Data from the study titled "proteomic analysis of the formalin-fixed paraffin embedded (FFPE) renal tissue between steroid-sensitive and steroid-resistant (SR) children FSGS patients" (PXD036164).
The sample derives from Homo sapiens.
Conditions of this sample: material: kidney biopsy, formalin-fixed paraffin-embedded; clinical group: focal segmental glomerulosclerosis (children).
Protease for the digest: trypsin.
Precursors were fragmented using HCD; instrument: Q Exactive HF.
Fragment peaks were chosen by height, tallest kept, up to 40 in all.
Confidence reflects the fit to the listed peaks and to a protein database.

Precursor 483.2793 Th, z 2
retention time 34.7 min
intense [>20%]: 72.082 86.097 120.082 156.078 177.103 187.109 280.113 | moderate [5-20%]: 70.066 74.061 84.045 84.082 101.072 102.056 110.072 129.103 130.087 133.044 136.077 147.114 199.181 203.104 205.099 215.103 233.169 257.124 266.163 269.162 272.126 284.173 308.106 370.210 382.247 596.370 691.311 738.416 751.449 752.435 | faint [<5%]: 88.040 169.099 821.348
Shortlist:
  DVGAQILLH [98%]
Mods: none
Theoretical neutral mass: 964.5342 Da
Bonds covered: 5 of 8
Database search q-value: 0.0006
Organism: Homo sapiens
Precursor neutral mass: 964.544 Da
Order taken from the database: D1-V2, A4-I6
Peak labels: 187.109 -> a2 | 86.097 -> immonium L/I | 156.078 -> y1 | 72.082 -> immonium V | 110.072 -> immonium H | 269.162 -> y2 | 215.103 -> b2 | 751.449 -> y7 | 370.210 -> internal GAQI | 272.126 -> b3 | 101.072 -> immonium Q | 257.124 -> internal GAQ | 382.247 -> y3 | 84.045 -> immonium Q-NH3 | 88.040 -> a1